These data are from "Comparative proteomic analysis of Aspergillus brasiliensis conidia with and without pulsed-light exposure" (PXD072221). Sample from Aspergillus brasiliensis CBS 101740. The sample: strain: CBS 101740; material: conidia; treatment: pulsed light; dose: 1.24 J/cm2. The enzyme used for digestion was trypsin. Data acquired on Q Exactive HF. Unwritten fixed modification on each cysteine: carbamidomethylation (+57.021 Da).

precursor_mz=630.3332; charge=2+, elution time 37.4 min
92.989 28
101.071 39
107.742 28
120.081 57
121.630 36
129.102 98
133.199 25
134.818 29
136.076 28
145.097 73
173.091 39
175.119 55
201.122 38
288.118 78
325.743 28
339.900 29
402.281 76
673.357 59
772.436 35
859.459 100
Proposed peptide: TADLSVEIQQR
Est. probability: 99%
Intensity explained: 53% | Backbone bonds with an ion: 6 of 10 | Protein match: AP-1 complex subunit gamma (ASPBRDRAFT_193832, A0A1L9UTV0) | Protein positions: 561-571 | Species: Aspergillus brasiliensis | Order not fixed by the main ion series: T1-A2, E7-Q10
Fragment assignments: 859.459 -> y7, 288.118 -> b3, 145.097 -> a2, 673.357 -> y5, 175.119 -> y1, 173.091 -> b2, 101.071 -> immonium Q, 201.122 -> internal LS, 772.436 -> y6